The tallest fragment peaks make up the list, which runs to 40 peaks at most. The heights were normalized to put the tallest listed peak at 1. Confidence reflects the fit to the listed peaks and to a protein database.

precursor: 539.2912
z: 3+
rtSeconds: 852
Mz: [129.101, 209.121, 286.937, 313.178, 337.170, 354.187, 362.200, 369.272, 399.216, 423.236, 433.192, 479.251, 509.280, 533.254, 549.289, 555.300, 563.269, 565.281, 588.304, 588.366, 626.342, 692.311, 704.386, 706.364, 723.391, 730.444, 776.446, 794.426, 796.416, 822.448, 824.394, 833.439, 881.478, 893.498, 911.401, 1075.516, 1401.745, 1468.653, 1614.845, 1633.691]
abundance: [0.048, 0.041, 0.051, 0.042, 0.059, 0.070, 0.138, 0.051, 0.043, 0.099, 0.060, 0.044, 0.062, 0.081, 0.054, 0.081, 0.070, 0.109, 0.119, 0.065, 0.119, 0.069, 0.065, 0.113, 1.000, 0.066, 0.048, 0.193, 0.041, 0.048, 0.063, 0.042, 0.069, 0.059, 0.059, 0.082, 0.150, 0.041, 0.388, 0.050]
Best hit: QALQPGQAVPAGSHVR (fairly high)
Modified residues: none; Monoisotopic mass: 1614.8590 Da; Precursor mass error: -4.5 ppm; Organism: Homo sapiens; Neutral mass: 1614.852 Da
Annotation: {"313.178": "b3+", "362.200": "y7++", "423.236": "b4-H2O+", "555.300": "y5+", "588.304": "y12++", "626.342": "y6+", "706.364": "b7-NH3+", "723.391": "b7+", "794.426": "b8+", "822.448": "y8+", "893.498": "b9+"}

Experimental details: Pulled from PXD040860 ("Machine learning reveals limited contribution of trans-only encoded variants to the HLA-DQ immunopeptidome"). Sample source (organism): Homo sapiens. Digestion protocol: none (no protease). The peptides were measured on TripleTOF 5600.